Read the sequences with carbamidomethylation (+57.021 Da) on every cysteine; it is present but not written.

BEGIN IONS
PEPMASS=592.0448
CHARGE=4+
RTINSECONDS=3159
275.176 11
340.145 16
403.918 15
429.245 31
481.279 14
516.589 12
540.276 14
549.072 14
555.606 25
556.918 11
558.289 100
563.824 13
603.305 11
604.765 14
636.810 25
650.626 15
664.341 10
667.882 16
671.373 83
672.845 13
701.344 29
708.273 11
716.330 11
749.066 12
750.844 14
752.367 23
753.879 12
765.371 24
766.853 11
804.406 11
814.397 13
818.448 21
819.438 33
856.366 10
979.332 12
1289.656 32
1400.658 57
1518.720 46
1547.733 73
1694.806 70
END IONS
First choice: EKAGLFDVSHMGQFFIEGPGAK - probable
Monoisotopic mass: 2364.1573 Da; Error: -3.0 ppm; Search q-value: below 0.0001; Protein's organism: Chryseobacterium nematophagum
Labelled peaks:
mz,ion
275.176,y3+
429.245,y5+
558.289,y6+
671.373,y7+
818.448,y8+
636.810,b12++
1400.658,b13+
1547.733,b14+
516.589,b14+++
1694.806,b15+
603.305,b16+++
540.276,y6-H2O+
701.344,y13-NH3++
481.279,b5-H2O+
765.371,b14-H2O++

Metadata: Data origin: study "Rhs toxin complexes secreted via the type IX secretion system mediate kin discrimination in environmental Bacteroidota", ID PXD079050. The sample material stems from Chryseobacterium nematophagum. Protein cleavage by trypsin. Mass spectrometer: timsTOF HT.